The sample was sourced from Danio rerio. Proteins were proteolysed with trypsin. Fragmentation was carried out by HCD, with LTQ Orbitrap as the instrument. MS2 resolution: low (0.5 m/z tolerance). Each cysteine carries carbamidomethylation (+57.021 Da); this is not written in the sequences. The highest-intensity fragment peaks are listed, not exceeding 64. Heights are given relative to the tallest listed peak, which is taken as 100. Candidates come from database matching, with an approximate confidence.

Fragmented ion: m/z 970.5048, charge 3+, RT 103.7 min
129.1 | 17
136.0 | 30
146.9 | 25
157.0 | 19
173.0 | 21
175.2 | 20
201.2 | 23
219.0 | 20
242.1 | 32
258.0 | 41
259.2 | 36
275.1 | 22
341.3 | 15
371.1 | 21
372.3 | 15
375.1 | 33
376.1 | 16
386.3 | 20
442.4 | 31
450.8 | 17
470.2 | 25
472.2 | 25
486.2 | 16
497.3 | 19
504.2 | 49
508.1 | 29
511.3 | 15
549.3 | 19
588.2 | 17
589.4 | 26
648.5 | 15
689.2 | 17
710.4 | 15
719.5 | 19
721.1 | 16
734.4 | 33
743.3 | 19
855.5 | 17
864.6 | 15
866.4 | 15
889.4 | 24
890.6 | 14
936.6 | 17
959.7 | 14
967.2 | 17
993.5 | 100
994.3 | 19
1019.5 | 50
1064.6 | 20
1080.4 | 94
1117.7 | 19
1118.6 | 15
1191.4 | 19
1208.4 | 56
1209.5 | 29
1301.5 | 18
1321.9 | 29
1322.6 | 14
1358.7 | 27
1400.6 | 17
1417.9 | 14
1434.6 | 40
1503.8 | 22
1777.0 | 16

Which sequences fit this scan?
1. ADALVGKSIYVSATVILQSGSDMVEAER, probability 0.99

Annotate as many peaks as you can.
136.0 -> immonium Y; 157.0 -> y_1-H2O; 175.2 -> y_1; 258.0 -> b_3; 371.1 -> b_4; 375.1 -> y_3; 470.2 -> b_5; 486.2 -> y_4-H2O; 497.3 -> y_9^2; 504.2 -> y_4; 689.2 -> b_14^2; 734.4 -> y_6; 855.5 -> b_9; 936.6 -> y_8; 993.5 -> y_9; 994.3 -> y_9 M+1; 1080.4 -> y_10; 1117.7 -> b_11; 1118.6 -> b_11 M+1; 1191.4 -> y_11-NH3; 1208.4 -> y_11; 1209.5 -> y_11 M+1; 1358.7 -> b_14-H2O; 1434.6 -> y_13

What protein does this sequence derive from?
Complement C3 (C3, Q2UVX4, Bos taurus), residues 315 to 342.